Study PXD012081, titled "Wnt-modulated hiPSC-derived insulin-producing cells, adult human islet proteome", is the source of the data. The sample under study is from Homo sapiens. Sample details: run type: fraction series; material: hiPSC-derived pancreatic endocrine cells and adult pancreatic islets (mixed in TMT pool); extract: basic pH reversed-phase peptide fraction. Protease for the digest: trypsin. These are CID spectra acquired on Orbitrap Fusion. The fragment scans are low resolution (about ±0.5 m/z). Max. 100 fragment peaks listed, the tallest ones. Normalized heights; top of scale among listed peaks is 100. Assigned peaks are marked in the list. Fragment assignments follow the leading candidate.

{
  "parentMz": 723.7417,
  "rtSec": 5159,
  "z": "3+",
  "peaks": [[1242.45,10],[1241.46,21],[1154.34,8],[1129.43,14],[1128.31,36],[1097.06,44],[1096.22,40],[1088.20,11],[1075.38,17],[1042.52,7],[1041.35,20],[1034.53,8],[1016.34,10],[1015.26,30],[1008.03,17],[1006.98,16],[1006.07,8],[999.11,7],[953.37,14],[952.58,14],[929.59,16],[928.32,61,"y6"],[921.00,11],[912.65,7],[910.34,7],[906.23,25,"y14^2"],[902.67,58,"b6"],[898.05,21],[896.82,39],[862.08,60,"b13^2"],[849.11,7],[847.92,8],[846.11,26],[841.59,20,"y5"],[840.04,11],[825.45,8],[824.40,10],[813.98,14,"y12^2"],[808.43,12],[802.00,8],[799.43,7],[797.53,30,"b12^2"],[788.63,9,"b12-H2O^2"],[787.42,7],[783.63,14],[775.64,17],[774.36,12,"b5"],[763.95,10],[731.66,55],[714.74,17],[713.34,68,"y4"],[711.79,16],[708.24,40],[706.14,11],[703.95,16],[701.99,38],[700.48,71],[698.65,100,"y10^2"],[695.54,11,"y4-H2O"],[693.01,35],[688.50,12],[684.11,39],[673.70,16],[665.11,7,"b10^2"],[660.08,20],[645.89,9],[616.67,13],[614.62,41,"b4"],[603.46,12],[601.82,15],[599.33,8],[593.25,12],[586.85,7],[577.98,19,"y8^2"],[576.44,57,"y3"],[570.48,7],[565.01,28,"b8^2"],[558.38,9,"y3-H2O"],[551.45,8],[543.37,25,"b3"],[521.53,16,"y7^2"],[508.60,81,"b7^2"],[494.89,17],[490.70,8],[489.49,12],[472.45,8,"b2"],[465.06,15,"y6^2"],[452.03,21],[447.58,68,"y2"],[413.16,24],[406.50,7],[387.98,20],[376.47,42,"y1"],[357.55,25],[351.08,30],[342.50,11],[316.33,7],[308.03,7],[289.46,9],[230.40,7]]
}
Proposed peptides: {"[TMT6plex]-ELAAC[Carbamidomethyl]QLLISQHEAK[TMT6plex]": "99%"}
Mods: a TMT 6/10/11-plex tag on the N-terminus, carbamidomethylation on C5 and a TMT 6/10/11-plex tag on K15 | Elemental formula: C89[13C]8H163N23[15N]2O28S | Mass error: +0.2 ppm | Explained intensity: 41% | Protein match: Kinesin heavy chain isoform 5C (KIF5C, O60282) | Protein positions: 625-639 | Precursor neutral mass: 2168.203 Da | Residues the ladder does not order: none